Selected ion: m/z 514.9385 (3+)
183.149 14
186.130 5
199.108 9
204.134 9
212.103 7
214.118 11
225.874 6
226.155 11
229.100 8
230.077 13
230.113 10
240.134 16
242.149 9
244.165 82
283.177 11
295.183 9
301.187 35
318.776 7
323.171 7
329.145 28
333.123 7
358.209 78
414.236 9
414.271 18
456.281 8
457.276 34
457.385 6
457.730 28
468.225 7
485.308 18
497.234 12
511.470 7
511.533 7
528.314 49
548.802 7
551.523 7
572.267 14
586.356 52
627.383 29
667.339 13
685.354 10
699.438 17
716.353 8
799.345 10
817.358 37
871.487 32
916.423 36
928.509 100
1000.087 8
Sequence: QIRTKVM[Oxidation]DVHDGK
Probability: 90%
Runners-up: nothing close
Modifications: oxidation on M7 | Formula: C64H111N21O21S | Calculated mass: 1541.7984 Da | Precursor error: -3.1 ppm | Explained intensity: 13% | Bond coverage: 4 of 12 | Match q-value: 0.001 | Species: Homo sapiens | Observed mass: 1541.794 Da
Identified fragments: y2 204.134 | b2 242.149 | b5 627.383 | y7-H2O 799.345 | y7 817.358 | y8 916.423
Looks chimeric with: VGGDITAGLPK (2+, m/z 514.29): b3 214.118 | y2 244.165 | b4 329.145 | y4 414.271 | y5 485.308 | y6 586.356 | y7 699.438 | y9 871.487 | y10 928.509

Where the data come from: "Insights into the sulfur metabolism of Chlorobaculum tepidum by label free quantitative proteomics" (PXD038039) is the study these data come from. The sample was obtained from Chlorobaculum tepidum TLS. The sample: material: whole cell lysate; time: 20 hours post incubation. The peptides come from proteins digested with trypsin. The method of fragmentation was HCD.